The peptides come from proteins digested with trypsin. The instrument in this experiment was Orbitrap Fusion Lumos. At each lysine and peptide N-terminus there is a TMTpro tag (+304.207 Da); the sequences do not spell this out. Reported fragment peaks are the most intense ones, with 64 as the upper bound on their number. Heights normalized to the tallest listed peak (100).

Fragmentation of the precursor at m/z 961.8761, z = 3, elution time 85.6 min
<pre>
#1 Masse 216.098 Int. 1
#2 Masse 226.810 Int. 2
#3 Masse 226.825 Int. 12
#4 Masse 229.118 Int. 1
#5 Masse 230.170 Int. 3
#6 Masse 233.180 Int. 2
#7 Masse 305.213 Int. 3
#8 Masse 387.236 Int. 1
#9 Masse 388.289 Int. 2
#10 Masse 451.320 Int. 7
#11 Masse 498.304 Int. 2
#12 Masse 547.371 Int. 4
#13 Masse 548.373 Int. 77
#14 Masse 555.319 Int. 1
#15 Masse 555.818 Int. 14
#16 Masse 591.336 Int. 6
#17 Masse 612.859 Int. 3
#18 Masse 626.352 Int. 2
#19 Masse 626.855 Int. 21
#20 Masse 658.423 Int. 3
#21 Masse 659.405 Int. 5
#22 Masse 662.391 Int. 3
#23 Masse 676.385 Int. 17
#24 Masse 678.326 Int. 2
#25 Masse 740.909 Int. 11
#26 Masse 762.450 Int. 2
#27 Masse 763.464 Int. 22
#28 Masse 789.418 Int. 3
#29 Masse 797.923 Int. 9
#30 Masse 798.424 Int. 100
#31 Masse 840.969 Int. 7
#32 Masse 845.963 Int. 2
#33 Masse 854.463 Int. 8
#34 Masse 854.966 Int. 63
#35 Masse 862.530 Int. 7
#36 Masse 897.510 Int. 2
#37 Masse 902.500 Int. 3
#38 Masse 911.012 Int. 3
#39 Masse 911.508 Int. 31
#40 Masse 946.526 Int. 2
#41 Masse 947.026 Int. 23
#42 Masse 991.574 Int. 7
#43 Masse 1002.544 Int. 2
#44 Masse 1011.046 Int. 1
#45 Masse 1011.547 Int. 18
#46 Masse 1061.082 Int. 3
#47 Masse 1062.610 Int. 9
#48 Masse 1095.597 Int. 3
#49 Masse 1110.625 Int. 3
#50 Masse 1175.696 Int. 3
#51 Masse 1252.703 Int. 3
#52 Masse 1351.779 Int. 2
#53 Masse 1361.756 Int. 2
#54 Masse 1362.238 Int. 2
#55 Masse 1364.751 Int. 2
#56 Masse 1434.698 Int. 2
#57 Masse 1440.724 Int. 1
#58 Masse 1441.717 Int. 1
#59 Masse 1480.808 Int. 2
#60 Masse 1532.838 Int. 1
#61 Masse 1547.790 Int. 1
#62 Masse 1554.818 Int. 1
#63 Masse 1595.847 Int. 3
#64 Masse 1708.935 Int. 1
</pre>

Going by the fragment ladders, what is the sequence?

Since the precursor at m/z 961.8761 has charge 3+, its neutral mass is 2882.606 Da.

Here is the y series, read from the C-terminus and starting from water plus a proton (19.018):
y1 451.320: +432.302 = K(+304.21)
y2 548.373: +97.053 = P
y4 763.464: +215.091 = a gap that may be N + T, or Q + S (this step gives no order)
y5 862.530: +99.066 = V
y6 991.574: +129.044 = E
y7 1062.610: +71.036 = A
y8 1175.696: +113.086 = L/I
y? 1532.838: +357.142 = unidentified residues
The whole peptide (MH+) lies 1350.78 above the last y ion, matching unidentified residues

b series (read from the N-terminus; start 1.007, a proton):
b? 1110.625: +1109.618 = unidentified residues
b? 1252.703: +142.078 = a mass that would fit A + A
b? 1351.779: +99.076 = V
b? 1480.808: +129.029 = E
b? 1595.847: +115.039 = D
b? 1708.935: +113.088 = L/I

Combined: [1109.618 Da][142.078 Da]VEDLLAEV[215.091 Da]PK. These steps give only the mass of each gap. L stands for leucine or isoleucine, which have the same mass.

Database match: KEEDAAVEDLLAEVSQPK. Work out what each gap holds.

(+304.21)-K(+304.21)EED weighs 1109.621, for the gap of 1109.618.
AA weighs 142.074, for the gap of 142.078.
SQ weighs 215.091, for the gap of 215.091.
Peptide mass: 2882.606 Da (calculated).

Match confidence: 0.99
Peak identities: 798.42 b9^2+, 548.37 y2, 854.97 b10^2+, 911.51 b11^2+, 947.03 b12^2+, 763.46 y4, 626.86 b6^2+, 1011.55 b13^2+, 676.39 b7^2+, 555.82 b4^2+, 740.91 b8^2+, 1062.61 y7, 451.32 y1, 862.53 y5, 991.57 y6, 591.34 b5^2+, 659.41 y3-NH3, 658.42 y3-H2O, 1061.08 b14^2+, 305.21 tag ion, 1095.60 b15-H2O^2+, 789.42 b9-H2O^2+, 1110.63 b4, 1252.70 b6, 1595.85 b9, 902.50 b11-H2O^2+, 1175.70 y8, 1351.78 b7, 845.96 b10-H2O^2+, 498.30 b3^2+, 1002.54 b13-H2O^2+, 1480.81 b8, 229.12 internal-VE, 216.10 internal-SQ, 1708.94 b10, 1532.84 y11